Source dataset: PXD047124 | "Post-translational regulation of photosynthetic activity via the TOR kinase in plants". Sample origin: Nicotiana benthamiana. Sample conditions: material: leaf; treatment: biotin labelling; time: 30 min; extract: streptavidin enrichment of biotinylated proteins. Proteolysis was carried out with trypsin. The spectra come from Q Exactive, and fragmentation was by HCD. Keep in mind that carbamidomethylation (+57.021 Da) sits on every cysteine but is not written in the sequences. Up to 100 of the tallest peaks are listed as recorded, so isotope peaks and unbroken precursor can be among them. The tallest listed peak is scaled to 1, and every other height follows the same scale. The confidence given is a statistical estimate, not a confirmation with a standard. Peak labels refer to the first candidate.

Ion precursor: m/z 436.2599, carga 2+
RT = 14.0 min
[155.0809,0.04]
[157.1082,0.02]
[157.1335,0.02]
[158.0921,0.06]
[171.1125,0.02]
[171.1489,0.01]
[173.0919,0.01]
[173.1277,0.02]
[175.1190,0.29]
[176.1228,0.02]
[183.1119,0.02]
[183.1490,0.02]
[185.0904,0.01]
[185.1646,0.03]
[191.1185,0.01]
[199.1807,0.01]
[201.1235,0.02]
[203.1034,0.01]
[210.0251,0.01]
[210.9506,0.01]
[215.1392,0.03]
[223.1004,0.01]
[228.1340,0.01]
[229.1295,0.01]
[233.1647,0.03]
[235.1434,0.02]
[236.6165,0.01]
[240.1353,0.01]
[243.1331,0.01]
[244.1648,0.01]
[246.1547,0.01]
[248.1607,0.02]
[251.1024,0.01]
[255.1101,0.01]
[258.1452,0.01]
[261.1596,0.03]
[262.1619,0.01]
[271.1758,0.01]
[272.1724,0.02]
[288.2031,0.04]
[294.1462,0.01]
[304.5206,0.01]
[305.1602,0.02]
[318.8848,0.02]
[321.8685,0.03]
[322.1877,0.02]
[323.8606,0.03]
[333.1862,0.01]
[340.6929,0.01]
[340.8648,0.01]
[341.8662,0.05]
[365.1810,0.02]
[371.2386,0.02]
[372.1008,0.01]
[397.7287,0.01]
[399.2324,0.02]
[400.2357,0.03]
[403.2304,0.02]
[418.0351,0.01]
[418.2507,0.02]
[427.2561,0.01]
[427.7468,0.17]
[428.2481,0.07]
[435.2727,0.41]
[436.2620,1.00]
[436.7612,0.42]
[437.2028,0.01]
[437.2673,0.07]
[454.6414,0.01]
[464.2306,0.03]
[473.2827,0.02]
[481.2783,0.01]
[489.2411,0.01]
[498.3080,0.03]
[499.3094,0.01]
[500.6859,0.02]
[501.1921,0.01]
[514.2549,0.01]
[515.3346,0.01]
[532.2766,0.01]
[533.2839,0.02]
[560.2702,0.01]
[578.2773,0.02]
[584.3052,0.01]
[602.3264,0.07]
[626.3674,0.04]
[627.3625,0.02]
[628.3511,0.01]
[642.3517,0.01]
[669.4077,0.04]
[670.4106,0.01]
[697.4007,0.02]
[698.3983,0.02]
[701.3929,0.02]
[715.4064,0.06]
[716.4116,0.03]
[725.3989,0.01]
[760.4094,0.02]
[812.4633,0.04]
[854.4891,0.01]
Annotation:
157.11 y1-18
158.09 y1-17
175.12 y1
176.12 y1 isotope
215.14 internal-LE-28
228.13 internal-VQ
229.13 y2-17
243.13 internal-LE
246.15 y2
340.69 b6-17^2
371.24 a3
399.23 b3
427.26 precursor-18^2
427.75 precursor-17^2
428.25 precursor-17^2 isotope
436.26 precursor^2
436.76 precursor^2 isotope
437.27 precursor^2 2nd isotope
473.28 y4
481.28 b4-17
498.31 b4
499.31 b4 isotope
584.31 y5-18
602.33 y5
626.37 b5
669.41 a6
670.41 a6 isotope
697.40 b6
698.40 b6 isotope
715.41 y6
716.41 y6 isotope
Best hit: RLEVQAR (99%)
Formula: C36H66N14O11 | Monoisotopic mass: 870.5035 Da | Matched intensity: 62% | Bonds covered: 6 of 6 | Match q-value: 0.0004 | Measured neutral mass: 870.505 Da | Residues whose order the peaks leave open: none